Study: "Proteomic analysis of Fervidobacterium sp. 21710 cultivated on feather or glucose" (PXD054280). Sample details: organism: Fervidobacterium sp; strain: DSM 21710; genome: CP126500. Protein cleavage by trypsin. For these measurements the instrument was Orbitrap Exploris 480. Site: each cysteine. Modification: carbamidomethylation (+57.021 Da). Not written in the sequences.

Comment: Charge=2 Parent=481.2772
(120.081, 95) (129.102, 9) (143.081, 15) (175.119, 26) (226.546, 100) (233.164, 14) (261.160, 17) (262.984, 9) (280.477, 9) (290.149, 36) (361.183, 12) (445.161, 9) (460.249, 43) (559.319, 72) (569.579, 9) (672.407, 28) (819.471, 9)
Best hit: AAFLVVADR [near certain, 99%]
Mods: none
Elemental formula: C44H72N12O12
Theoretical neutral mass: 960.5393 Da
Precursor error: +0.6 ppm
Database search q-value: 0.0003
Order not shown by the fragments: none
Interpreted peaks: y_1 at 175.119; y_3 at 361.183; y_4 at 460.249; y_5 at 559.319; y_7 at 819.471; b_2 at 143.081; b_3 at 290.149; b_7 at 672.407; int. FL-CO at 233.164; int. FL at 261.160; imm(F) at 120.081